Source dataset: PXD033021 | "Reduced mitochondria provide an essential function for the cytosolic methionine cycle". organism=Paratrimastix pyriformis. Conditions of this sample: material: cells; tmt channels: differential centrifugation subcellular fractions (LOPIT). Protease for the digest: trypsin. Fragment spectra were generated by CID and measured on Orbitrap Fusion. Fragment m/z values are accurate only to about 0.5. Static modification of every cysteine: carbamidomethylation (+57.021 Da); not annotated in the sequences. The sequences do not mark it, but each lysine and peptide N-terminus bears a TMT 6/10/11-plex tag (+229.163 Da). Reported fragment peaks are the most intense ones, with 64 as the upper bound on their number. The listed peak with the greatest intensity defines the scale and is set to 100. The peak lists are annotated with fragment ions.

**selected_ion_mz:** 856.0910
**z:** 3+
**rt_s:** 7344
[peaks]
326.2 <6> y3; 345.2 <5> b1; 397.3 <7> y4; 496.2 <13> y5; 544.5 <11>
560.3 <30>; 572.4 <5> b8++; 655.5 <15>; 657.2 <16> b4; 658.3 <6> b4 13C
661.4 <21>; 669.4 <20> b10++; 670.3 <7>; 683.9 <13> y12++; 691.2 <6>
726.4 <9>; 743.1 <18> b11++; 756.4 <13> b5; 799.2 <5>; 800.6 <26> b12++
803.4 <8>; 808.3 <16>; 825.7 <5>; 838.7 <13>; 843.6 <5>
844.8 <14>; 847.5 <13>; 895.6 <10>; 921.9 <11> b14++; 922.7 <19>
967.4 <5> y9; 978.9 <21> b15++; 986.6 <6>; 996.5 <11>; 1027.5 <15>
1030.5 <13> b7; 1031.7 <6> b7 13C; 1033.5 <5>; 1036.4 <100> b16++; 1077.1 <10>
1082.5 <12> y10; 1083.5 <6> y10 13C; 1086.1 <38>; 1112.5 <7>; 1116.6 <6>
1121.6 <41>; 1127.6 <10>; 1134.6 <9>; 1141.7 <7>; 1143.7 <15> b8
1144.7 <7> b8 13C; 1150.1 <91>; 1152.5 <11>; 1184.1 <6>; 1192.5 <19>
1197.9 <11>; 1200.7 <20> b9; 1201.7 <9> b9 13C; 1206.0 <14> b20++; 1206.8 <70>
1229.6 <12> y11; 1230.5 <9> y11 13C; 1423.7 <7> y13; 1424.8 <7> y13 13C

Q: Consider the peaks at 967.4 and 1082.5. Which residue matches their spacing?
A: The spacing comes out at 115.1. That corresponds to aspartate (D), residue mass 115.0.

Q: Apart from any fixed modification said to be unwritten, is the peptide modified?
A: No, nothing to report.

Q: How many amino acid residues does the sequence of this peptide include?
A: The peptide has 21 residues.

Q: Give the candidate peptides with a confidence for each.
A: DQAIVCNIGHFDNEIDVAGLH (near certain)

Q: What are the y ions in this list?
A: y3, y4, y5, y9, y10, y11, y12 and y13.

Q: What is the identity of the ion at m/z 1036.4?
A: mz=1036.4; ion=b16++; description=the first 16 residues (DQAIVCNIGHFDNEID), charge 2+

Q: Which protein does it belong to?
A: Adenosylhomocysteinase (PAPYR_7721, A0ABQ8UEP3), residues 326 to 346.

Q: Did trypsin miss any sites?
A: No site was missed.